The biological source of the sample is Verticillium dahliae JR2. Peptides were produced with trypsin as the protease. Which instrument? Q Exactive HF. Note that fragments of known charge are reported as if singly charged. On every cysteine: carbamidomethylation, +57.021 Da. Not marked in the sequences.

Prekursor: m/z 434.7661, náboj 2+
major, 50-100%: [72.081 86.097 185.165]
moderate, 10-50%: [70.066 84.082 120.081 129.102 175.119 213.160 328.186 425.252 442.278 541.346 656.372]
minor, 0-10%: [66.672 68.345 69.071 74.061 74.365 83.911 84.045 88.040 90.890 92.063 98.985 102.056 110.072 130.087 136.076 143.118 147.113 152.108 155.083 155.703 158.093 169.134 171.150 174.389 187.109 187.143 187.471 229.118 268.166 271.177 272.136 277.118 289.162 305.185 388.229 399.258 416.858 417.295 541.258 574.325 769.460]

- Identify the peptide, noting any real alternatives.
  VIDVPGIR 99%

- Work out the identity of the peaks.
  imm(P) (70.066) | imm(V) (72.081) | imm(L/I) (86.097) | imm(D) (88.040) | int PG (155.083) | y1-NH3 (158.093) | y1 (175.119) | a2 (185.165) | b2 (213.160) | int ID (229.118) | int PGI (268.166) | y5++ (271.177) | b3 (328.186) | y4-NH3 (425.252) | y4 (442.278) | y5 (541.346) | y6 (656.372) | y7 (769.460)